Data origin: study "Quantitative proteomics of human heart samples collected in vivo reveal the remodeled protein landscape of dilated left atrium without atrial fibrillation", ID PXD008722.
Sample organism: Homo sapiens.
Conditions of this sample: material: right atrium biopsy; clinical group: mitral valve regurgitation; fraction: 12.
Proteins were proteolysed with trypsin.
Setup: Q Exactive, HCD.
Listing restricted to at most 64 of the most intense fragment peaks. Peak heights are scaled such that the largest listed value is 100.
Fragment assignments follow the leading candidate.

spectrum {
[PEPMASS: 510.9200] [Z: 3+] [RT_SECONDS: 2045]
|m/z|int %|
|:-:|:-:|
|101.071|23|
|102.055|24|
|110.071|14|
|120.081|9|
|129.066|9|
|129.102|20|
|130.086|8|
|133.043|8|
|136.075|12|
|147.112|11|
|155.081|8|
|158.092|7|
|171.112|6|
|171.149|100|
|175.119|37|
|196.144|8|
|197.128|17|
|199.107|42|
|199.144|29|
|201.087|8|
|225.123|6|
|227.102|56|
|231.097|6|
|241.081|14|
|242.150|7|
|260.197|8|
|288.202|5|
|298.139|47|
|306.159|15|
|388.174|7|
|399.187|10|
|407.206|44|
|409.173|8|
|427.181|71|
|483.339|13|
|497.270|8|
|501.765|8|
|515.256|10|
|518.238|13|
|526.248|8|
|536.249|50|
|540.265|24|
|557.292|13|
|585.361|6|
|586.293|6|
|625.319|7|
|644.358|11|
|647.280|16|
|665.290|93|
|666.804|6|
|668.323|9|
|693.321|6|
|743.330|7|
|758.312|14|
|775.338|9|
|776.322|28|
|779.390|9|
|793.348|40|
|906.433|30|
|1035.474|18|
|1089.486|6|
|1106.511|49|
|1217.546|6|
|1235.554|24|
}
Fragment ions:
imm. Q	101.071
imm. E	102.055
y1-NH3	158.092
a2	171.149
y1	175.119
internal VP	197.128
internal PE-CO	199.107
b2	199.144
internal EA	201.087
internal PE	227.102
internal ET	231.097
internal LQ	242.150
internal PEA	298.139
y2	306.159
y6-H2O(2+)	388.174
y3	407.206
internal PEAE	427.181
y8(2+)	518.238
y4	536.249
internal PEAEL	540.265
b6	625.319
y5-H2O	647.280
y5	665.290
y11(2+)	666.804
internal PEAELQ	668.323
y6-H2O	775.338
y6-NH3	776.322
y6	793.348
y7	906.433
y8	1035.474
y9-NH3	1089.486
y9	1106.511
y10-H2O	1217.546
y10	1235.554
Peptide call: VVPEAELQEETMR
Reliability: secure
Also possible: none
Calculated monoisotopic mass: 1529.7396 Da | Share of listed intensity explained: 77% | Bonds covered: 11 of 12 | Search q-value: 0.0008 | From protein: Enoyl-CoA hydratase domain-containing protein 3, mitochondrial (ECHDC3, Q96DC8) | Species: Homo sapiens | Observed mass: 1529.738 Da